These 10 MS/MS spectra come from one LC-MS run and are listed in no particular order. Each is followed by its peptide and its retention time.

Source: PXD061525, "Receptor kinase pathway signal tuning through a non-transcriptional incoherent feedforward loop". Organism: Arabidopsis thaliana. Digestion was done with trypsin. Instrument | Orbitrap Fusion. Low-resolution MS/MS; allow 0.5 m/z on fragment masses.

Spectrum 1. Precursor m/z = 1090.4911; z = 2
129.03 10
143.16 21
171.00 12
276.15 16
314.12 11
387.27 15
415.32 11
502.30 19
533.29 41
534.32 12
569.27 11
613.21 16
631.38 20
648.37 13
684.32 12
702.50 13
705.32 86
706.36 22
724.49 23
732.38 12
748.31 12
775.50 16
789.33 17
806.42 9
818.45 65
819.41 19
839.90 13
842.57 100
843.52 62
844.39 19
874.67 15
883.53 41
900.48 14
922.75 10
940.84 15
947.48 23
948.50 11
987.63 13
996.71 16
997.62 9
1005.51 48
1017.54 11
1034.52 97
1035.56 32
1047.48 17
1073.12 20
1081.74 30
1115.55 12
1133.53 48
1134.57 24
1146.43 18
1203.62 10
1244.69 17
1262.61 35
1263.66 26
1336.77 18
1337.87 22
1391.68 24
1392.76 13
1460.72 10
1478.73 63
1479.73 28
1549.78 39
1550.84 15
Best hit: GIEDSEASEEVSEIGDKEEK, probability 99%
Peak labels: y1-H2O 129.03; a2 143.16; b2 171.00; y2 276.15; a4 or y3-H2O 387.27; b4 415.32; b5 502.30; y4 533.29; y4+i 534.32; b6-H2O 613.21; b6 or y5-NH3 631.38; y5 648.37; b7-H2O 684.32; y6 705.32; y6+i 706.36; y14²⁺ 775.50; b8 789.33; y7 818.45; y7+i 819.41; y15²⁺ 839.90; y16²⁺ 883.53; b9-H2O 900.48; y17²⁺ 940.84; y8 947.48; y8+i 948.50; y18²⁺ 1005.51; y9-NH3 or b19²⁺ 1017.54; y9 1034.52; y9+i 1035.56; b10 1047.48; precursor-H2O²⁺ 1081.74; y10-H2O 1115.55; y10 1133.53; y10+i 1134.57; b11 1146.43; y11 1262.61; y11+i 1263.66; y12 1391.68; y12+i 1392.76; y13-H2O 1460.72; y13 1478.73; y13+i 1479.73; y14 1549.78; y14+i 1550.84
Elution time: 34.6 minutes

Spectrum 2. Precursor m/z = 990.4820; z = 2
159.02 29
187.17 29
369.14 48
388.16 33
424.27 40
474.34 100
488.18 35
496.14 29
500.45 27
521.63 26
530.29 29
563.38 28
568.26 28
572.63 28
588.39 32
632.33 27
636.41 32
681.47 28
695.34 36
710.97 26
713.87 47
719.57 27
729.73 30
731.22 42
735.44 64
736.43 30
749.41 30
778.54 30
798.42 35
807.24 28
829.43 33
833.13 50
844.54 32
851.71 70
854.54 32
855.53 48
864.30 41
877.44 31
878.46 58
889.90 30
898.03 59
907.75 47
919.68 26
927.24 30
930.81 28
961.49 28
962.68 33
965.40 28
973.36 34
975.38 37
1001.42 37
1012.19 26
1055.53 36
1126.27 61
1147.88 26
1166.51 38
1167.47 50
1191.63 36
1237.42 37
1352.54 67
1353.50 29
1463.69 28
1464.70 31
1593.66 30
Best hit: SVLSLQDANSTEFNPETK, probability 99%
Peak labels: a2 159.02; b2 187.17; b4-H2O 369.14; y4 474.34; b5 500.45; y5 588.39; y6 735.44; y6+i 736.43; y7 864.30; y8 965.40; y10 1166.51; y11 1237.42; y12 1352.54; y12+i 1353.50; y13-NH3 1463.69; y13-NH3+i 1464.70; y14 1593.66
Elution time: 42.4 minutes

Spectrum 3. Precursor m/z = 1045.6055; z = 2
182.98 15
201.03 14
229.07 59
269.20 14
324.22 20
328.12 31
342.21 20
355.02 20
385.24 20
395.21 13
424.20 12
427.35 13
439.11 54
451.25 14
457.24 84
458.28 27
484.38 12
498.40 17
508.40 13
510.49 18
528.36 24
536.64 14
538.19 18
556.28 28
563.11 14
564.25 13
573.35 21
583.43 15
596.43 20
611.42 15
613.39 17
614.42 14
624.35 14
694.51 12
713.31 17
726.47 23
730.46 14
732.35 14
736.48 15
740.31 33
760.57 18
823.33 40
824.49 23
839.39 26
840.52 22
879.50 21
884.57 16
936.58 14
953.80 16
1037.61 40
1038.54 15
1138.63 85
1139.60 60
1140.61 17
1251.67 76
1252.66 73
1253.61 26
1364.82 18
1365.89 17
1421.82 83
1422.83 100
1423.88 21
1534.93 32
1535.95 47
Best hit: EVLDVLGLLTTLSYAEILK, probability 99%
Peak labels: a2 201.03; b2 229.07; b3-H2O 324.22; b3 342.21; b4-H2O 439.11; b4 457.24; b4+i 458.28; y4-H2O 484.38; a5 528.36; b5-H2O 538.19; b5 556.28; y5 573.35; b7 726.47; y6 736.48; y7 823.33; y7+i 824.49; b8 839.39; y8 936.58; y9 1037.61; y9+i 1038.54; y10 1138.63; y10+i 1139.60; y11 1251.67; y11+i 1252.66; y12 1364.82; y12+i 1365.89; y13 1421.82; y14 1534.93
Elution time: 53.7 minutes

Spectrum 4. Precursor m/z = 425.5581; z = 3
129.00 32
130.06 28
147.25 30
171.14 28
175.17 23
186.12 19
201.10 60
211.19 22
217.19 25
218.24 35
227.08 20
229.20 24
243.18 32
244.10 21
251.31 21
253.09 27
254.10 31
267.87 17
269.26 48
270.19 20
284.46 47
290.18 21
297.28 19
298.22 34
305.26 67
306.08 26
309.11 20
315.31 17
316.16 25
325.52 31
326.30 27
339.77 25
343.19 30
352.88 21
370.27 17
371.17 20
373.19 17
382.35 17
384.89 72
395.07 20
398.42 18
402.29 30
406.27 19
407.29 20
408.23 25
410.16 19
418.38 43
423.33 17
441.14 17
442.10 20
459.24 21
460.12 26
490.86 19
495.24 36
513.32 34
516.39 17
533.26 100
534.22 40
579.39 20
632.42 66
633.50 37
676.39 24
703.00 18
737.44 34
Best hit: TDANGALVDISAK, probability 99%
Peak labels: y1 147.25; b2 217.19; y2 218.24; y3 305.26; b4 402.29; y4 418.38; b5 459.24; y5-NH3 516.39; y5 533.26; y5+i 534.22; y6 632.42
Elution time: 36.9 minutes

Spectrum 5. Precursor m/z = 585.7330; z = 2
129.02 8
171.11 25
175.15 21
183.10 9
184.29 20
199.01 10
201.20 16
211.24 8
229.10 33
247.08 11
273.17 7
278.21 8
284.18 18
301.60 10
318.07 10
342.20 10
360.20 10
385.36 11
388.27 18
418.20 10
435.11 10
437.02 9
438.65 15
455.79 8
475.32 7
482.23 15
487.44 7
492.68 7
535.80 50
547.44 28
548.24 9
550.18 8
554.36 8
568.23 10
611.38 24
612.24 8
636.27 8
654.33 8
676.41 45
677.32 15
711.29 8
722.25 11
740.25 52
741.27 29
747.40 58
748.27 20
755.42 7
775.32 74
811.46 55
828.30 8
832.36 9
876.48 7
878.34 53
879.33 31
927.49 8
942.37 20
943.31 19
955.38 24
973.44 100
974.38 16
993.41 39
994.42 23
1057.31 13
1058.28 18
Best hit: LDMAEEC[+57.0215]M[+15.9949]R, probability 99%
Peak labels: y1 175.15; a2 201.20; b2-H2O 211.24; b2 229.10; b3-H2O 342.20; b3 360.20; y3 482.23; y4 611.38; y4+i 612.24; y5-H2O 722.25; y5 740.25; y5+i 741.27; y6 811.46; y7 942.37; y8 1057.31
Elution time: 29.1 minutes

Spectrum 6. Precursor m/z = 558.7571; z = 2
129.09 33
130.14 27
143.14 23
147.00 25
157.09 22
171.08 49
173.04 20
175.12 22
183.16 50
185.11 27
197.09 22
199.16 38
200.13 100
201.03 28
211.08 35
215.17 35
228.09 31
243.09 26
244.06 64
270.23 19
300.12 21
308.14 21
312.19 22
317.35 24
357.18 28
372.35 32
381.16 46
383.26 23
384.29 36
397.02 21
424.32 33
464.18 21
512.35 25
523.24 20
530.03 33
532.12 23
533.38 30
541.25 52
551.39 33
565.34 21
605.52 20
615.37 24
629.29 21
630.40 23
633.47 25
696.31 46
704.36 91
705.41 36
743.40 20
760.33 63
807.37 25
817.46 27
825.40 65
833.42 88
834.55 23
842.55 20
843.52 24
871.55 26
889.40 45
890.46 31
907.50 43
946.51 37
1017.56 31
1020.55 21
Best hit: NLEMTFSM[+15.9949]K, probability 98%
Peak labels: y1-H2O 129.09; y1 147.00; a2 200.13; b2-NH3 211.08; b2 228.09; b3 357.18; y3 381.16; y5 629.29; y6 760.33; y7 889.40; y7+i 890.46
Elution time: 38.1 minutes

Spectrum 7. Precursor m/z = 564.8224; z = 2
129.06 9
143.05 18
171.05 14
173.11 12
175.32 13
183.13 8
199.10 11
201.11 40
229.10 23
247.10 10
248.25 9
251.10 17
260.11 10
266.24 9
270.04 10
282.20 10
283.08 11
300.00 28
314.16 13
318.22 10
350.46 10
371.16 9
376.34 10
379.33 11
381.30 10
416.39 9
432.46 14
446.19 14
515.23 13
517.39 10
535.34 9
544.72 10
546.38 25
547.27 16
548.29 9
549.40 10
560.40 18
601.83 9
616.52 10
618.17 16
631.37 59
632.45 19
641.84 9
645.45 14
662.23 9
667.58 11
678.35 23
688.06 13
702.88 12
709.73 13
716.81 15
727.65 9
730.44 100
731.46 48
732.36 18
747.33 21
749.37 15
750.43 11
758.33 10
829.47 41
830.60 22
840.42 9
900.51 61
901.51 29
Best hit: EVAVVANLSAR, probability 99%
Peak labels: a2 201.11; b2 229.10; b3-H2O 282.20; b3 300.00; a4 371.16; b4-H2O 381.30; y4 446.19; y5 560.40; y6 631.37; y6+i 632.45; y7 730.44; y7+i 731.46; y8 829.47; y8+i 830.60; y9 900.51; y9+i 901.51
Elution time: 37.9 minutes

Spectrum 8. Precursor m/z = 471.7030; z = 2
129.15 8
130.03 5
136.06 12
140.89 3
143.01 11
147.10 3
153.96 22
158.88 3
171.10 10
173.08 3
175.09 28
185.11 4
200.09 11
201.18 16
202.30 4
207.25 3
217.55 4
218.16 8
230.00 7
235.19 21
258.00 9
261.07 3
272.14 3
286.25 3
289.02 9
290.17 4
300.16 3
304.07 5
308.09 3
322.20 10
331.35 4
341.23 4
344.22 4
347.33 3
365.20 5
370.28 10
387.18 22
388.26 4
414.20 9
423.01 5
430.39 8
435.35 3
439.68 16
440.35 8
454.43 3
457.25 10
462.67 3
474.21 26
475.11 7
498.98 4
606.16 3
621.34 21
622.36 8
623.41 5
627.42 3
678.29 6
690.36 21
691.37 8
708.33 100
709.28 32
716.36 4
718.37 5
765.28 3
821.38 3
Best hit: SM[+15.9949]SFSPDR, probability 99%
Peak labels: y1 175.09; b2 235.19; y2-H2O 272.14; y2 290.17; b3-H2O 304.07; b3 322.20; y3 387.18; y3+i 388.26; y4-NH3 457.25; y4 474.21; y4+i 475.11; y5 621.34; y5+i 622.36; y6-H2O 690.36; y6 708.33; y6+i 709.28
Elution time: 27.7 minutes

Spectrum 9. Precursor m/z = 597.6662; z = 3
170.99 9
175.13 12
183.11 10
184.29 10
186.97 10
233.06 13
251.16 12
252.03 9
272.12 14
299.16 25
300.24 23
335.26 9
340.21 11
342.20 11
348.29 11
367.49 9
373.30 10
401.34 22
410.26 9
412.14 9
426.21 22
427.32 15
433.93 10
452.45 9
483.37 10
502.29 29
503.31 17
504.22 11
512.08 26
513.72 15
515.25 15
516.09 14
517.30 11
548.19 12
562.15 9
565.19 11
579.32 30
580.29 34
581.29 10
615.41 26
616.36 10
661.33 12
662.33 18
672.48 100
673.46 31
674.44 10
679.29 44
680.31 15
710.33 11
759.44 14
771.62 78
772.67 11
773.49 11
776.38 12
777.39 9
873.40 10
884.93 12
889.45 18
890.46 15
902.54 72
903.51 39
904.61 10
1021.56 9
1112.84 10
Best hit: YSSNLNPLMVGLTLIR, probability 99%
Peak labels: y1 175.13; b2-H2O 233.06; b2 251.16; y3 401.34; y4 502.29; b5-NH3 548.19; b5 565.19; y5 615.41; y5+i 616.36; b6-H2O 661.33; y6 672.48; y6+i 673.46; b6 679.29; b6+i 680.31; y7 771.62; y7+i 772.67; b7 776.38; b8 889.45; y8 902.54; y8+i 903.51
Elution time: 53.1 minutes

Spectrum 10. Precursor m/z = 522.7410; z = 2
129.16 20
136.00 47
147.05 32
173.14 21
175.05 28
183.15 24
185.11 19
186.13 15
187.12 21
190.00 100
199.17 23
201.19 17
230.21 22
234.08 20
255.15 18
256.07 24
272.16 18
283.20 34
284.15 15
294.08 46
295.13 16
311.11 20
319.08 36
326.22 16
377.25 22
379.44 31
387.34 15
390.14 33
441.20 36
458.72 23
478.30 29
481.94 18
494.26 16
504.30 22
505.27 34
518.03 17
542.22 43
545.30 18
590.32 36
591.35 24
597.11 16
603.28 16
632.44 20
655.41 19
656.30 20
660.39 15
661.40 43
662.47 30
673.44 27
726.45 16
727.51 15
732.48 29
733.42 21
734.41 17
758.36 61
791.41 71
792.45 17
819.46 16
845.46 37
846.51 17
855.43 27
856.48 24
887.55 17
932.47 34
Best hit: [+42.0106]-M[+15.9949]EALTFM[+15.9949]K, probability 99%
Peak labels: y1-H2O 129.16; y1 147.05; b1 190.00; y2 294.08; b2 319.08; b3 390.14; y3 441.20; y4 542.22; y5 655.41; y6 726.45; y7 855.43
Elution time: 40.6 minutes